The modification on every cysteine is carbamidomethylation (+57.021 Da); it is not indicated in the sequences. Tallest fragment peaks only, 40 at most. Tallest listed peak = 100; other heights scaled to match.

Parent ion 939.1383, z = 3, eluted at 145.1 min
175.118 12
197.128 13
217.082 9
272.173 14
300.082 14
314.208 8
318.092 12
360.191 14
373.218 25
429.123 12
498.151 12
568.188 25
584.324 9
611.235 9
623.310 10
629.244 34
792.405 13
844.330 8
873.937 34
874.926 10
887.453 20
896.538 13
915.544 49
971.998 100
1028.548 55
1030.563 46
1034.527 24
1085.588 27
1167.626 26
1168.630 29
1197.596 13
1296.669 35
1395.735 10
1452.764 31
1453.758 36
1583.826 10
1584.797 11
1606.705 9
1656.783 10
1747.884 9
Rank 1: DDSESLLLPVYMGVEHN(deam)AASWLVLR
Estimated confidence: high
Other contenders: -
Modifications: deamidation on N17; Protein's organism: Bdellovibrio bacteriovorus; Order not fixed by the main ion series: D1-S3, E4-L7, P9-V10, A18-L24
Assigned peaks:
- y17(2+), 972.00
- y18(2+), 1028.55
- y8, 915.54
- y9, 1030.56
- y13 13C, 1453.76
- y11, 1296.67
- y15(2+), 873.94
- b6-H2O, 629.24
- y13, 1452.76
- y10 13C, 1168.63
- y10, 1167.63
- PVY internal, 360.19
- b3-H2O, 300.08
- y14(2+), 792.41
- PV internal, 197.13
- b3, 318.09
- y1, 175.12
- b4-H2O, 429.12
- y12, 1395.74
- y14, 1583.83
- SE internal, 217.08
- y10(2+), 584.32
- SLL internal, 314.21

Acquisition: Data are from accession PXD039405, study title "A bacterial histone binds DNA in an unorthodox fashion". Sample conditions: organism: Bdellovibrio bacteriovorus; material: cells; extract: whole cell extract; method: Q Exactive, HCD, 120 min gradient. Proteins were proteolysed with trypsin. The data were collected using HCD fragmentation.